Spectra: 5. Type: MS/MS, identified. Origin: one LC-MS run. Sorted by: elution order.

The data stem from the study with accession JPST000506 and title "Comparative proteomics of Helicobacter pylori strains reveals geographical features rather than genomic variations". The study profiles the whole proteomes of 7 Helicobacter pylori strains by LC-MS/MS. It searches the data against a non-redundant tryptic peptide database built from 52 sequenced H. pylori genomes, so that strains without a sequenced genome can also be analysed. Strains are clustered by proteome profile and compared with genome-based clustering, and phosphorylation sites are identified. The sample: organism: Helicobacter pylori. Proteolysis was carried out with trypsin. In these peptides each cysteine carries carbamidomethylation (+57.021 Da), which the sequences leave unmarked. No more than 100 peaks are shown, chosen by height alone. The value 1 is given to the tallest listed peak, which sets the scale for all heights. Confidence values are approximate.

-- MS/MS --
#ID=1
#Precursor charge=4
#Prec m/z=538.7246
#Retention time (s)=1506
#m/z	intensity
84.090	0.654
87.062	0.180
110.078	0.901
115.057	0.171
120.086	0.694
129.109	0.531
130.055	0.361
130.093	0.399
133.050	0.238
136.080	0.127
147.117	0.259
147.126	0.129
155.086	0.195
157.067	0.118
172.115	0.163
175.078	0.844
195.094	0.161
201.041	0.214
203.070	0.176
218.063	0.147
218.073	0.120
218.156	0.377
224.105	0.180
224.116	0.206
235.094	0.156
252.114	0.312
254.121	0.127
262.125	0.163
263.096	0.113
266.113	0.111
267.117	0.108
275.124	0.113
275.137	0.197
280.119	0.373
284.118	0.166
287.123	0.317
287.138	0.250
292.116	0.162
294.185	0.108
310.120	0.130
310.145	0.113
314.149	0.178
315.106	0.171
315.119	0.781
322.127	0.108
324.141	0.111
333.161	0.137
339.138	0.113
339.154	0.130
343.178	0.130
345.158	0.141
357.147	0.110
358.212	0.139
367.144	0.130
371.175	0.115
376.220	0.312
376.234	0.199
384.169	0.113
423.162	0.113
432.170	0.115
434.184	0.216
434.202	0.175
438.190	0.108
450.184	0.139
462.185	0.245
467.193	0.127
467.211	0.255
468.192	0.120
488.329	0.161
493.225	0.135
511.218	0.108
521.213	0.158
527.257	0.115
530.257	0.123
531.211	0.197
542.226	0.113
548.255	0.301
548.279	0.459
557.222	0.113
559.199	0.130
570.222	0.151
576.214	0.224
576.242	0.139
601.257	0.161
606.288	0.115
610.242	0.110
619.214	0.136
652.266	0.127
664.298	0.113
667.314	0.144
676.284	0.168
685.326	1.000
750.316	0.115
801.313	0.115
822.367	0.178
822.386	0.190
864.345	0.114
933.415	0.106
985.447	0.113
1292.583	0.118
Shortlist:
* DSPGCFNAGNM[Oxidation]YHHGDGATK	90%
Mass error: +7.4 ppm; Protein match: Beta-lactamase (hcpC, A0AAE7AP99); Position in protein: 204-223; Order taken from the database: D1-S2, P3-G4, C5-A8, G9-M11, H14-D16, G17-K20
Identified fragments:
376.22: y4
685.33: y7 +HGD
822.39: y8 +H
985.45: y9 +Y
493.23: y9++
652.27: y12++ +GNM[Oxidation]
203.07: b2 +DS
357.15: b4 +PG
358.21: y4-H2O
530.26: y6-H2O
667.31: y7-H2O

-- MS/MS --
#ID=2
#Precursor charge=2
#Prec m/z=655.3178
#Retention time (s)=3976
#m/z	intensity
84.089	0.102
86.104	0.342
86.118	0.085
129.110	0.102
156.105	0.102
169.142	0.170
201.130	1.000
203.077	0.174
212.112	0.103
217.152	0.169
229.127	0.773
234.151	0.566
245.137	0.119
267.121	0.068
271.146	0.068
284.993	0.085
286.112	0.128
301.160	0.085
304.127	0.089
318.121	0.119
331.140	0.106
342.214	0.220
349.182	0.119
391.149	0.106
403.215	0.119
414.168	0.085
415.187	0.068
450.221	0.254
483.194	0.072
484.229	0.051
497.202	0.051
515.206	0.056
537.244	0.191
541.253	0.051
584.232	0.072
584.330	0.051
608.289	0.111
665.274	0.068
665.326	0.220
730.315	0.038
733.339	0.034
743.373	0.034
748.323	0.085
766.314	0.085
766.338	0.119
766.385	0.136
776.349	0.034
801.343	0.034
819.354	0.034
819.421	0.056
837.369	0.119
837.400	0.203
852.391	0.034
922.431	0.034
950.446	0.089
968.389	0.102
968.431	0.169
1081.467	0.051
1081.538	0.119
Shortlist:
* DIIMATGASTDSK	90%
Mass error: -1.6 ppm; Protein match: Purine nucleoside phosphorylase DeoD-type (deoD, P56463); Position in protein: 102-114; Order taken from the database: D1-I2, A5-G7, T10-K13
Identified fragments:
450.22: y4
537.24: y5 +S
608.29: y6 +A
837.40: y9 +ATG
968.43: y10 +M
1081.54: y11 +I
541.25: y11++

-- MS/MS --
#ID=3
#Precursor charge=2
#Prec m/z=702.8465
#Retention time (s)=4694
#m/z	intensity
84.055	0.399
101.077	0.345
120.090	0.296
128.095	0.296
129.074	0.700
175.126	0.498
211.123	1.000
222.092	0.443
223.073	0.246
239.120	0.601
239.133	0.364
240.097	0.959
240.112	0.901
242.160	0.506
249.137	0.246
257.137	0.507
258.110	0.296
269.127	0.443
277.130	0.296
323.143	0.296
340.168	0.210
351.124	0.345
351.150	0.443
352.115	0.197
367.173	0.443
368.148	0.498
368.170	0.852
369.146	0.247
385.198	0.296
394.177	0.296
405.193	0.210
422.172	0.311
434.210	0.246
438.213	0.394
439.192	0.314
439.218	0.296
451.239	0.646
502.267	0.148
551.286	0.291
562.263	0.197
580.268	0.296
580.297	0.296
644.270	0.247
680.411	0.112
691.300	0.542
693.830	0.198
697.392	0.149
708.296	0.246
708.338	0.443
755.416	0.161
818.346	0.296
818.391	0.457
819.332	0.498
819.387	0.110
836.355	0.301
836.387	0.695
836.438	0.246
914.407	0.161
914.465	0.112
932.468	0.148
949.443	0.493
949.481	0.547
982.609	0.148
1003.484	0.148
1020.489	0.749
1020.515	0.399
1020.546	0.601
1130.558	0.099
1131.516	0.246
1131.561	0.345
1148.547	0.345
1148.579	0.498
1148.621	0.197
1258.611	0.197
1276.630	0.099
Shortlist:
* QQQALQQEFER	99%
Mass error: -0.6 ppm; Order taken from the database: F9-R11
Identified fragments:
451.24: y3 +FER
580.27: y4 +E
708.34: y5 +Q
836.39: y6 +Q
949.48: y7 +L
1020.52: y8 +A
1148.58: y9 +Q
1276.63: y10 +Q
434.21: y3-NH3
562.26: y4-H2O
691.30: y5-NH3
818.39: y6-H2O
932.47: y7-NH3
1003.48: y8-NH3
1130.56: y9-H2O
1131.56: y9-NH3
1258.61: y10-H2O
239.12: b2-H2O
240.10: b2-NH3
367.17: b3-H2O
438.21: b4-H2O
439.19: b4-NH3
551.29: b5-H2O
693.83: precursor-H2O++

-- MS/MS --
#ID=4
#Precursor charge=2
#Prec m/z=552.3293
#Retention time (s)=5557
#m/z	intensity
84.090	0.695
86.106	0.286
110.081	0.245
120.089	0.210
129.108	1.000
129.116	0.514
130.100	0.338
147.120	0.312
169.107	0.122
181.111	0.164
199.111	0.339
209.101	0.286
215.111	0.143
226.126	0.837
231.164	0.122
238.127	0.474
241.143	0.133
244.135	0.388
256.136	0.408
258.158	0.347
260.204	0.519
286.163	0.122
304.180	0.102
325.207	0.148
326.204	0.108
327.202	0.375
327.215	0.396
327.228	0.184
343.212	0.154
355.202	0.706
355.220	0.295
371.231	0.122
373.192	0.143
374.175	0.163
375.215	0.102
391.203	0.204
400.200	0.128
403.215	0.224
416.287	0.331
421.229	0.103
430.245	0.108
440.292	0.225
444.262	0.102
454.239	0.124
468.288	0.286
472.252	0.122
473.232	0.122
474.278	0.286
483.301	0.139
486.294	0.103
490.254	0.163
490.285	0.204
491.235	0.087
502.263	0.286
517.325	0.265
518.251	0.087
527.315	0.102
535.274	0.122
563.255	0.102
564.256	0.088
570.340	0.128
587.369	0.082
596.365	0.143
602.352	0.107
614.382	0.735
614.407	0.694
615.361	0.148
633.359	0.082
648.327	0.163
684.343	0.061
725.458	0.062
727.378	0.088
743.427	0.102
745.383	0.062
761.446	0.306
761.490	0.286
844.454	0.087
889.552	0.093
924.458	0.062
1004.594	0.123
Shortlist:
* VDKFPTGVLK	90%
Mass error: +4.9 ppm; Order taken from the database: L9-K10
Identified fragments:
416.29: y4
517.33: y5 +T
614.38: y6 +P
761.45: y7 +F
889.55: y8 +K
1004.59: y9 +D
490.25: b4
745.38: b7 +PTG
373.19: b7++
844.45: b8 +V
596.37: y6-H2O
743.43: y7-H2O
472.25: b4-H2O
473.23: b4-NH3
727.38: b7-H2O

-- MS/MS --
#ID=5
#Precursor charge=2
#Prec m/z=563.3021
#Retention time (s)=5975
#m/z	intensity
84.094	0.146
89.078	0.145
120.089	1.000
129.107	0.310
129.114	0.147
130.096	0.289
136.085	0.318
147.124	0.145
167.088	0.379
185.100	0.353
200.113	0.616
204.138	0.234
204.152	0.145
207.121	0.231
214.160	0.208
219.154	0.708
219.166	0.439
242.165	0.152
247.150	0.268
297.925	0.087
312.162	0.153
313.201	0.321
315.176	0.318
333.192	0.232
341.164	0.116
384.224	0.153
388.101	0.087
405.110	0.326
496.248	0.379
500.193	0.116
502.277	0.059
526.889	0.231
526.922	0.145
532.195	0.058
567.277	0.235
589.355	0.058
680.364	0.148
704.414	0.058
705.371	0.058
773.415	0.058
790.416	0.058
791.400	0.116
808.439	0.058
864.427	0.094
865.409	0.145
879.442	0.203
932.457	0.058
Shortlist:
* FVAQIAYEGK	90%
Mass error: +2.7 ppm; Order taken from the database: F1-V2, Y7-E8, G9-K10
Identified fragments:
204.14: y2 +GK
496.25: y4 +YE
567.28: y5 +A
680.36: y6 +I
808.44: y7 +Q
879.44: y8 +A
247.15: b2 +FV
790.42: y7-H2O
791.40: y7-NH3
219.15: a2